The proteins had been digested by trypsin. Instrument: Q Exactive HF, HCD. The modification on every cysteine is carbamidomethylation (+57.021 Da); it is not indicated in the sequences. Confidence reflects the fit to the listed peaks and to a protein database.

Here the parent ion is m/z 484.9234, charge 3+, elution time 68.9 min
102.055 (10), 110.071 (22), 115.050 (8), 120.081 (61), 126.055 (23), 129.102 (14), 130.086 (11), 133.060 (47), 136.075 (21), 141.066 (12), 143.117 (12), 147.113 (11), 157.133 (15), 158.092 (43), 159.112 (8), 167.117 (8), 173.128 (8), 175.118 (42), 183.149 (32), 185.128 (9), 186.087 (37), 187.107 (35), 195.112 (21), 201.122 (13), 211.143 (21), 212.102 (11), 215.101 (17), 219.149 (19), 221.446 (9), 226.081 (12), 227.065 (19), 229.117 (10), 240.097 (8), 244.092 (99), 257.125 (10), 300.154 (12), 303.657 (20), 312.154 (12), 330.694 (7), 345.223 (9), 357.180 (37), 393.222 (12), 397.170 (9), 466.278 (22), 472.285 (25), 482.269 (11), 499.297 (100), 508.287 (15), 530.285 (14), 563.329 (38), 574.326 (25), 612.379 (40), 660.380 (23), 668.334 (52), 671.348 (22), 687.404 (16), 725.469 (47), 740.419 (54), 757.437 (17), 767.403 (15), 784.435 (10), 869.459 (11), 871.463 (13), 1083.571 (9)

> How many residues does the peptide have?
Its length is 13 residues.

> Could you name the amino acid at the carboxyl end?
Arginine [R].

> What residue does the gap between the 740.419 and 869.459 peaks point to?
The step is 129.040; glutamate (E) has residue mass 129.043 and matches it.

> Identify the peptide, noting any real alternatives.
NAALDVEPIHAFR
Assignment confidence: confident, 99%
Close rivals: n/a

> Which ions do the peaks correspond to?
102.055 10 imm(E)
110.071 22 imm(H)
115.050 8 n/a
120.081 61 imm(F)
126.055 23 n/a
129.102 14 n/a
130.086 11 n/a
133.060 47 n/a
136.075 21 n/a
141.066 12 n/a
143.117 12 n/a
147.113 11 n/a
157.133 15 n/a
158.092 43 a2+
159.112 8 n/a
167.117 8 n/a
173.128 8 n/a
175.118 42 y1+
183.149 32 n/a
185.128 9 n/a
186.087 37 b2+
187.107 35 n/a
195.112 21 n/a
201.122 13 n/a
211.143 21 n/a
212.102 11 n/a
215.101 17 n/a
219.149 19 n/a
221.446 9 n/a
226.081 12 n/a
227.065 19 n/a
229.117 10 n/a
240.097 8 b3-NH3+
244.092 99 n/a
257.125 10 b3+
300.154 12 int(ALD)
303.657 20 n/a
312.154 12 n/a
330.694 7 n/a
345.223 9 n/a
357.180 37 n/a
393.222 12 y3+
397.170 9 n/a
466.278 22 n/a
472.285 25 n/a
482.269 11 n/a
499.297 100 n/a
508.287 15 n/a
530.285 14 y4+
563.329 38 n/a
574.326 25 n/a
612.379 40 n/a
660.380 23 n/a
668.334 52 n/a
671.348 22 n/a
687.404 16 n/a
725.469 47 n/a
740.419 54 y6+
757.437 17 n/a
767.403 15 n/a
784.435 10 n/a
869.459 11 y7+
871.463 13 n/a
1083.571 9 y9+

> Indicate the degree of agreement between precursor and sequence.
A theoretical m/z of 484.9246 puts the error at -2.6 ppm.

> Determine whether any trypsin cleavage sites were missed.
None were missed.

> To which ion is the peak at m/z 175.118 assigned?
At m/z 175.118 the ion is y1+, which denotes the last residue (R), charge 1+.